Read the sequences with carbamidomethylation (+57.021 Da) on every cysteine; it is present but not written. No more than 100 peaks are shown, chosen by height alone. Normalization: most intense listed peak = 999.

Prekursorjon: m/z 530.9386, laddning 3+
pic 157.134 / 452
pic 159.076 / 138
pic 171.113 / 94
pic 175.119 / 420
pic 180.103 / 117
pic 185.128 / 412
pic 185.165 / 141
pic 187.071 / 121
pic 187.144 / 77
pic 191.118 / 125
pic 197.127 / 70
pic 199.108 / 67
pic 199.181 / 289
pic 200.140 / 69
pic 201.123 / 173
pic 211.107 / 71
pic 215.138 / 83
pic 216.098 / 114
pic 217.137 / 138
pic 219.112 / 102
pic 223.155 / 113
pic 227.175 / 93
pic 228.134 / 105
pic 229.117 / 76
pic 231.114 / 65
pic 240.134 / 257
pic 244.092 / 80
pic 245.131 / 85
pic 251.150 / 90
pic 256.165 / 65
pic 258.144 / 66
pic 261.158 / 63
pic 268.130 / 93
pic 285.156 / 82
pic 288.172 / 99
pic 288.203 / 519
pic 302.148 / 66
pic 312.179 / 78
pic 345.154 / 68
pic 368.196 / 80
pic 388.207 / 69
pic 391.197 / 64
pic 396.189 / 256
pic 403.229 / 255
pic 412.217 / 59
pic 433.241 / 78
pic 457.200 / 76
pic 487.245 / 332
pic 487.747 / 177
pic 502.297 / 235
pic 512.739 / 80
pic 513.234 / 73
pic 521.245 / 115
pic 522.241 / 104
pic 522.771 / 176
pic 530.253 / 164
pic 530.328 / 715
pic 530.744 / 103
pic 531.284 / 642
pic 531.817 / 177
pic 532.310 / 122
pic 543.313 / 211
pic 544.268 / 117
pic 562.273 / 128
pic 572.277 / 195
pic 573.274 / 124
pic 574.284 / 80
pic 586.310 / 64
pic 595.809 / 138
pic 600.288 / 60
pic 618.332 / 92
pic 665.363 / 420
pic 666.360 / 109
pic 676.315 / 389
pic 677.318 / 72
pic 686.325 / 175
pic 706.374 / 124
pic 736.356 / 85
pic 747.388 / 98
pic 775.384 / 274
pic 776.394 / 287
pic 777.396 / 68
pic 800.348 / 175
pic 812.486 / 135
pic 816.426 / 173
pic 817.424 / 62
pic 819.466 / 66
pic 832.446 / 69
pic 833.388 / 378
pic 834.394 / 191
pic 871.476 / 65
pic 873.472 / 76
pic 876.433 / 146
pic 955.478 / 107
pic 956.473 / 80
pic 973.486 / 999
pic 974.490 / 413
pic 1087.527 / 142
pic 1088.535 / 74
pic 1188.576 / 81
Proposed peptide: IAAFTNPTVNSYHR (confidence 99%)
Mods: none | Formula: C71H107N21O21 | Calculated mass: 1589.7950 Da | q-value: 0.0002 | Specificity: one end was not made by the enzyme | Order taken from the database: I1-A2, S11-Y12
Labelled peaks:
175.119  y1
312.179  y2
562.273  y4
676.315  y5
775.384  y6
876.433  y7
973.486  y8
487.245  y8 2+
1087.527  y9
544.268  y9 2+
1188.576  y10
185.128  b2
256.165  b3
403.229  b4
816.426  b8
955.478  y8-H2O
157.134  a2
391.197  AAFT internal
412.217  NPTV internal
487.747  y8 2+ isotope
677.318  y5 isotope
817.424  b8 isotope
956.473  y8-H2O isotope
974.490  y8 isotope
1088.535  y9 isotope

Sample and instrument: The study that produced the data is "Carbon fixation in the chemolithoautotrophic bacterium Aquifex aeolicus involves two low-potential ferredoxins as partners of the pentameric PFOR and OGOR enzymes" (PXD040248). The sample was prepared from Aquifex aeolicus. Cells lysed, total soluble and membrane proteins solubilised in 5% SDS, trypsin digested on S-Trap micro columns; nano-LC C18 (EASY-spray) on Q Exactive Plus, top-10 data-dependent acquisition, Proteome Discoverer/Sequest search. Recorded for this sample: strain: VF5; material: cells; medium: SME mineral medium with thiosulfate under H2/CO2; time: late exponential phase; extract: total protein extract (5% SDS), S-Trap digestion. Cleaved with trypsin. These are HCD spectra.